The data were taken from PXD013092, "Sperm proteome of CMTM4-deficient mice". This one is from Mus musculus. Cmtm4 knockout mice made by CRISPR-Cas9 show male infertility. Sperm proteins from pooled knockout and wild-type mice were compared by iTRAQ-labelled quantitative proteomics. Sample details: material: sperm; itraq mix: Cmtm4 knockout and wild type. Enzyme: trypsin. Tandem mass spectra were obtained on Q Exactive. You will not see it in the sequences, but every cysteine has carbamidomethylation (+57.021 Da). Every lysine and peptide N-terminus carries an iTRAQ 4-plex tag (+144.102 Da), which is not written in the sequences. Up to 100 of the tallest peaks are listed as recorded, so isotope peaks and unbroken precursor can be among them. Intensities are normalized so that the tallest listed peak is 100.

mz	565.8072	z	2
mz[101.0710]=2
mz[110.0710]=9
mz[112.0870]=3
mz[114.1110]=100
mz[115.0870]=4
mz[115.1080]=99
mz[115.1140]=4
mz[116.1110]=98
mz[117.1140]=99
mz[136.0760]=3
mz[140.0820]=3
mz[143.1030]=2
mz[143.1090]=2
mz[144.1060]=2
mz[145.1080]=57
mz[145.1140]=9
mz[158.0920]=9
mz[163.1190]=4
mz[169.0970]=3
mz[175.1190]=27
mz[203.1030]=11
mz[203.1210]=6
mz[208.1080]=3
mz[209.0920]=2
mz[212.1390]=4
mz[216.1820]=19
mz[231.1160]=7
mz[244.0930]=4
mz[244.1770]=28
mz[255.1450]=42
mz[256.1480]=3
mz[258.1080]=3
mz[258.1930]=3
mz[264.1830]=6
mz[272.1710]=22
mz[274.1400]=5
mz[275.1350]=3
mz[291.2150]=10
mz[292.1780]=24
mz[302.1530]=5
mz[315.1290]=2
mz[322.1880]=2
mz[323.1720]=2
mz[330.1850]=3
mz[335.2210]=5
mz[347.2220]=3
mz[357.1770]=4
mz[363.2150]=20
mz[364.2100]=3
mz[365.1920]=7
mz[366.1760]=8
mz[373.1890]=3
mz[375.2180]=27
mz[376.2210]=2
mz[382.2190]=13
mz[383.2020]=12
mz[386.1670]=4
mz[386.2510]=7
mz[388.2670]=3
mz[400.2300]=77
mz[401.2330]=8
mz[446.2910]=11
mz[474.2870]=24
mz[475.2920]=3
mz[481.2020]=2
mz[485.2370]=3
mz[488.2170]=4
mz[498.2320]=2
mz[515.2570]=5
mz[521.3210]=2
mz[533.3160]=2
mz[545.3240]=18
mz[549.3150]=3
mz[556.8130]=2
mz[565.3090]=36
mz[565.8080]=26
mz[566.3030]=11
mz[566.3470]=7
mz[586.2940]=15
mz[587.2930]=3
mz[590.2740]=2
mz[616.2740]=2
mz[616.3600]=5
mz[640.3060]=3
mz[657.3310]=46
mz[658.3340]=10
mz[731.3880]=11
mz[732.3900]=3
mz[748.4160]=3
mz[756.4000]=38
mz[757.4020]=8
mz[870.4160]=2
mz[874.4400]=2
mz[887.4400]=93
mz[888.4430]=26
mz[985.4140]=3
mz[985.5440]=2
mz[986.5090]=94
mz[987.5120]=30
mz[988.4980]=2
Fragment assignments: 114.1110 = tag reporter | 117.1140 = tag reporter | 115.1080 = tag reporter | 116.1110 = tag reporter | 887.4400 = y8 | 400.2300 = y3 | 145.1080 = cleaved tag | 657.3310 = y6 | 255.1450 = y2-NH3 | 756.4000 = y7 | 244.1770 = b1 | 175.1190 = y1 | 375.2180 = b2 | 888.4430 = y8 isotope | 565.8080 = p++ | 474.2870 = b3 | 272.1710 = y2 | 216.1820 = a1 | 545.3240 = b4 | 586.2940 = y5 | 382.2190 = y3-H2O | 383.2020 = y3-NH3 | 446.2910 = a3 | 731.3880 = b6 | 658.3340 = y6 isotope | 158.0920 = y1-NH3 | 757.4020 = y7 isotope | 401.2330 = y3 isotope | 231.1160 = internal MV | 203.1210 = internal MV-CO | 616.3600 = b5 | 515.2570 = y4 | 302.1530 = internal MVA | 386.1670 = internal AADQ | 244.0930 = internal DQ | 357.1770 = internal VAAD | 115.1140 = tag reporter | 587.2930 = y5 isotope | 112.0870 = R-NH3 immonium | 258.1080 = internal AAD | 640.3060 = y6-NH3 | 347.2220 = a2 | 373.1890 = internal MVAA | 475.2920 = b3 isotope | 732.3900 = b6 isotope | 256.1480 = y2-NH3 isotope | 376.2210 = b2 isotope | 315.1290 = internal ADQ | 101.0710 = Q immonium | 498.2320 = y4-NH3 | 870.4160 = y8-NH3
Best match: VMVAADQPR
ID confidence: confident, 99%
Next best: -
Mods: only the fixed ones
Monoisotopic mass: 1129.6036 Da
Bonds covered: 8 of 8
Precursor neutral mass: 1129.600 Da
Order taken from the database: none